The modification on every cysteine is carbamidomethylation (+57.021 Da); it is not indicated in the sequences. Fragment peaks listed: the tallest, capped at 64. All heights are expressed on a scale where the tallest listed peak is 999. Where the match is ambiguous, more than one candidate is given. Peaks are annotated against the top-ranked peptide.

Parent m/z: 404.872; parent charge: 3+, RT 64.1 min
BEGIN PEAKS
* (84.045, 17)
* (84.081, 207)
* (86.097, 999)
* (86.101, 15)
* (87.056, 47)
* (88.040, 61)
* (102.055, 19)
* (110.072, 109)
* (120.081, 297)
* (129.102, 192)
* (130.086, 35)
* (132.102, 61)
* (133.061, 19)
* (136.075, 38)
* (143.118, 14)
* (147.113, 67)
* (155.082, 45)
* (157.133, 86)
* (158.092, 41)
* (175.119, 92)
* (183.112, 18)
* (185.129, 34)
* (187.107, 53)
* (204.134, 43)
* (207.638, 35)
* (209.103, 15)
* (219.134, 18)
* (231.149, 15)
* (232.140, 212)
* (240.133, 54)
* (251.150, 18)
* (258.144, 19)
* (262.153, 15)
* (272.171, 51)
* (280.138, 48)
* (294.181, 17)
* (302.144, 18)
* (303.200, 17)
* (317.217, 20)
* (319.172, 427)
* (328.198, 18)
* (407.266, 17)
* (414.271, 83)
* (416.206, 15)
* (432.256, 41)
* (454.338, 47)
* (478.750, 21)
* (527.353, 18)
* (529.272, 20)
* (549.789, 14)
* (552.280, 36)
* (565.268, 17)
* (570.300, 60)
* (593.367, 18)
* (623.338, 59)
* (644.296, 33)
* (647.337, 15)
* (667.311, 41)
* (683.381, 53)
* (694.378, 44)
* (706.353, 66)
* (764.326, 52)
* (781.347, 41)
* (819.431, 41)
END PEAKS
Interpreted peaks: imm L/I at 86.097; y3 at 319.172; imm F at 120.081; y2 at 232.140; imm K-NH3 at 84.081; y1 at 175.119; imm D at 88.040; b2-H2O at 240.133; b6-NH3 at 764.326; imm N at 87.056; b5 at 667.311; y4 at 432.256; y1-NH3 at 158.092; b6 at 781.347; b4 at 552.280; y6-NH3 at 644.296; y5-NH3 at 529.272; b2 at 258.144; imm E at 102.055; y3-NH3 at 302.144; imm E-H2O at 84.045
Putative IDs:
* KEFFDNLSGR, probability 99%
Mods: none; Formula: C54H81N15O17; Calculated mass: 1211.5935 Da; From protein: Uncharacterized protein (NEMVEDRAFT_v1g243450, A7S7W7); Organism: Nematostella vectensis; Peptide ends: one end was not made by the enzyme

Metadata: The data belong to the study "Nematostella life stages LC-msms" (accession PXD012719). The biological source of the sample is Nematostella vectensis. Digestion of the proteins employed trypsin. The instrument was Q Exactive, and the fragmentation method was HCD.